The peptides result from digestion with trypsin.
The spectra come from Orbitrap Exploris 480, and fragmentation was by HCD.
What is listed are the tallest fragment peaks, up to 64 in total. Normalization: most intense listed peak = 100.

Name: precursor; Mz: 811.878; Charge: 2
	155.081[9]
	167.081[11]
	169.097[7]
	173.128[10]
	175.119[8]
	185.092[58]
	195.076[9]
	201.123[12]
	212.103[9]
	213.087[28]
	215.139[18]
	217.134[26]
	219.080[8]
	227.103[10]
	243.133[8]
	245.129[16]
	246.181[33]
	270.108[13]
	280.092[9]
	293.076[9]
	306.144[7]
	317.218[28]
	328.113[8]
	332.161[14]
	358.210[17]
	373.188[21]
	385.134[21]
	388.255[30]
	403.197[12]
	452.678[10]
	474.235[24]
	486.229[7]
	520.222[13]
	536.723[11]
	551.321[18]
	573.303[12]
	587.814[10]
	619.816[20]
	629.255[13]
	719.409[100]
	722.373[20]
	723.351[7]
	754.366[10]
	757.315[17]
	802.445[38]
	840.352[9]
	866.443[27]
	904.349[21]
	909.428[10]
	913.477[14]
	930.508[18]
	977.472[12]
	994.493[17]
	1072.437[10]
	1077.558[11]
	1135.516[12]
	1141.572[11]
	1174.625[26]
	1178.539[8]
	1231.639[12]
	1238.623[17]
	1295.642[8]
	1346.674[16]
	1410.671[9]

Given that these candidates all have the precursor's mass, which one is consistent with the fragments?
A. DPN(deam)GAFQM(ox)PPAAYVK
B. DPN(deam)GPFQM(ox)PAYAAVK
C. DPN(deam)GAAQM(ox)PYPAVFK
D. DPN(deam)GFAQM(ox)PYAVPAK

B (DPN(deam)GPFQM(ox)PAYAAVK). Matched fragment ions of the b and y series: 11 for A, 20 for B, 8 for C and 8 for D.

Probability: 0.99
Assigned peaks: 246.181 y2, 317.218 y3, 388.255 y4, 551.321 y5, 719.409 y7, 866.443 y8, 994.493 y9, 1141.572 y10, 1238.623 y11, 619.816 y11 2+, 1295.642 y12, 1410.671 y13, 754.366 y14 2+, 213.087 b2, 328.113 b3, 385.134 b4, 629.255 b6, 757.315 b7, 904.349 b8, 1072.437 b10, 802.445 y8-CH4SO, 930.508 y9-CH4SO, 977.472 y9-NH3, 1174.625 y11-CH4SO, 587.814 y11-CH4SO 2+, 1231.639 y12-CH4SO, 1346.674 y13-CH4SO, 195.076 b2-H2O, 840.352 b8-CH4SO, 185.092 a2, 155.081 int(GP), 169.097 int(PA), 217.134 int(PF-CO), 245.129 int(PF), 270.108 int(PN(deam)G), 306.144 int(AYA), 332.161 int(PAY), 373.188 int(PFQ), 403.197 int(PAYA), 474.235 int(PAYAA), 520.222 int(PFQM(ox)), 573.303 int(PAYAAV)